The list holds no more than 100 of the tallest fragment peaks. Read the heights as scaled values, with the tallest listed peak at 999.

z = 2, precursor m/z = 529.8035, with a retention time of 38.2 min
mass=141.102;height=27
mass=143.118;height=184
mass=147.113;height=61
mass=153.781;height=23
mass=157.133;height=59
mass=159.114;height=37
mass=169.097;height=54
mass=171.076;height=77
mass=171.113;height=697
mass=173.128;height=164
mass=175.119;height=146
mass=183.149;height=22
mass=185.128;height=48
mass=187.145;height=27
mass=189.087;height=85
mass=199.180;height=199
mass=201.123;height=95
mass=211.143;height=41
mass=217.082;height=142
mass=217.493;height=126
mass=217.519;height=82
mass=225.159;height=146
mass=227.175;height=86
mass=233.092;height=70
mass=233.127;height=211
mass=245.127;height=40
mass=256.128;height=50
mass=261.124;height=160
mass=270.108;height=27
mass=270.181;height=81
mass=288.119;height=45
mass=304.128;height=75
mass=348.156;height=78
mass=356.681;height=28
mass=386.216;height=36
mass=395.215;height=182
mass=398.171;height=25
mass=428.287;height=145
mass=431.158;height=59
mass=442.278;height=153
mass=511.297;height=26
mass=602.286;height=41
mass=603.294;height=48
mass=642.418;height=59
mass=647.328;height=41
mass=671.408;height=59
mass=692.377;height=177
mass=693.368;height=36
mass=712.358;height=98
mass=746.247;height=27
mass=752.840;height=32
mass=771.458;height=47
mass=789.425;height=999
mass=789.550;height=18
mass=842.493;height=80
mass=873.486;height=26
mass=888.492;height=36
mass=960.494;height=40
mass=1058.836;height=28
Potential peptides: {"VAVPYSPAVR": "almost certain"}
PTMs: none; Formula: C49H79N13O13; Error: +0.4 ppm; Backbone bonds with an ion: 5 of 9; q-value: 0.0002; Protein's organism: Bos taurus; Observed mass: 1057.592 Da; Order not shown by the fragments: V1-A2, Y5-S6, P7-V9
Ions assigned:
internal PA-CO	141.102
a2	143.118
internal PA	169.097
b2	171.113
y1	175.119
internal PY-CO	233.127
internal SPA	256.128
internal PY	261.124
b3	270.181
internal PYS	348.156
y7++	395.215
y4	442.278
y5-H2O	511.297
y6	692.377
y7	789.425
y8	888.492

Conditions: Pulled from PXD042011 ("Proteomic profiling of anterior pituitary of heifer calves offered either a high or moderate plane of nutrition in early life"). Source organism: Bos taurus. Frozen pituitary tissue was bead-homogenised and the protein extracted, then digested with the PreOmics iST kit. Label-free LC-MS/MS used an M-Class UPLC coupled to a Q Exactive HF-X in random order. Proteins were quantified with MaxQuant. The sample: material: anterior pituitary; time: 21 weeks of age. The digest was prepared with trypsin. Fragmentation used: HCD.